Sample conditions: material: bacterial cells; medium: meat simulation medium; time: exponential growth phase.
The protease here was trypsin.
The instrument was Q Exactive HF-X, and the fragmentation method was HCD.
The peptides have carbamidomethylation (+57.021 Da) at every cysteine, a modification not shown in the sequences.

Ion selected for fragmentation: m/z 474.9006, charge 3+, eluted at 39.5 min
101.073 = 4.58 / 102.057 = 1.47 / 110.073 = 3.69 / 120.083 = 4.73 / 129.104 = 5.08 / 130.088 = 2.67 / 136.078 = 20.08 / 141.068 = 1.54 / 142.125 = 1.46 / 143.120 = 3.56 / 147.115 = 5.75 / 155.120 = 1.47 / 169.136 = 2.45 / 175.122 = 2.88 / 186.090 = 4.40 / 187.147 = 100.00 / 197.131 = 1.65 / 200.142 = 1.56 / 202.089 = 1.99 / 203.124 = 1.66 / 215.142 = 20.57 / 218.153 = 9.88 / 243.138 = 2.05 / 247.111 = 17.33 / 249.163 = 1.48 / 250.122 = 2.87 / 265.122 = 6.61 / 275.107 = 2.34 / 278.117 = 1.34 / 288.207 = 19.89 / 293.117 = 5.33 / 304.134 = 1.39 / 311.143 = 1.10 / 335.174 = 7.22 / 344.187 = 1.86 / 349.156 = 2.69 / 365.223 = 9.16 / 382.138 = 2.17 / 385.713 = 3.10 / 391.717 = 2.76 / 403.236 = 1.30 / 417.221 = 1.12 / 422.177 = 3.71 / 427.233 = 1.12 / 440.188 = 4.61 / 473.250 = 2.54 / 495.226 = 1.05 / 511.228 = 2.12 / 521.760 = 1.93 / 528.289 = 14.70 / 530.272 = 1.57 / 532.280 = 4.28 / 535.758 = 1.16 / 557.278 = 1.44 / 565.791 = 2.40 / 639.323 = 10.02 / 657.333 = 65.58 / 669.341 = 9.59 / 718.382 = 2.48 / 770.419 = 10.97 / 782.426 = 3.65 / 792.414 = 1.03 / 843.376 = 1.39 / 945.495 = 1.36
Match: EYANYLHEDLR (confidence 99%)
Theoretical neutral mass: 1421.6575 Da; Explained intensity: 24%; Backbone bonds with an ion: 9 of 10; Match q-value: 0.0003; Stretches of unproven order: E1-Y2
What each peak is:
102.057,a1
110.073,H immonium
136.078,Y immonium
175.122,y1
265.122,a2
275.107,b2-H2O
288.207,y2
293.117,b2
335.174,y5^2+
349.156,int(YAN)
391.717,y6^2+
403.236,y3
473.250,y7^2+
495.226,int(LHED)
521.760,y8-NH3^2+
530.272,y8^2+
532.280,y4
557.278,y9-NH3^2+
565.791,y9^2+
669.341,y5
782.426,y6
945.495,y7